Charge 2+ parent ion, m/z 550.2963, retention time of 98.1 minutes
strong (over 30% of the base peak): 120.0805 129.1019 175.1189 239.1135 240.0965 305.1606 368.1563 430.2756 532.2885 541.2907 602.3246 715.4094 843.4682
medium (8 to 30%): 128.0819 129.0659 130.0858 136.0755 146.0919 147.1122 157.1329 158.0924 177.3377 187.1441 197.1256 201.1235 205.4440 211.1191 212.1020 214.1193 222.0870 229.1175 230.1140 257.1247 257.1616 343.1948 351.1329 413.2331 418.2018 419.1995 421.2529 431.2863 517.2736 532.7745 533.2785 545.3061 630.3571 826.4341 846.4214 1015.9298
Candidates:
#1 QQQLGDGVVR (prob. 99%)
Elemental formula: C45H78N16O16 | Monoisotopic mass: 1098.5782 Da | Share of listed intensity explained: 50% | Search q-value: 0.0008 | Measured neutral mass: 1098.578 Da
Ions assigned: 602.3246 -> y6, 175.1189 -> y1, 430.2756 -> y4, 715.4094 -> y7, 240.0965 -> b2-NH3, 541.2907 -> precursor-H2O(2+), 843.4682 -> y8, 368.1563 -> b3-NH3, 239.1135 -> b2-H2O, 158.0924 -> y1-NH3, 826.4341 -> y8-NH3, 545.3061 -> y5, 257.1247 -> b2, 257.1616 -> y2-NH3, 413.2331 -> y8-H2O(2+)

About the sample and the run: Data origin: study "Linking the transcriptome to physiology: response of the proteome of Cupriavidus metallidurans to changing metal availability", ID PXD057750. This sample is of Cupriavidus metallidurans CH34 origin. Recorded for this sample: medium: Tris-buffered mineral salt medium with sodium gluconate. Digestion of the proteins employed trypsin. Tandem mass spectra were obtained on Orbitrap Exploris 480 by means of HCD fragmentation.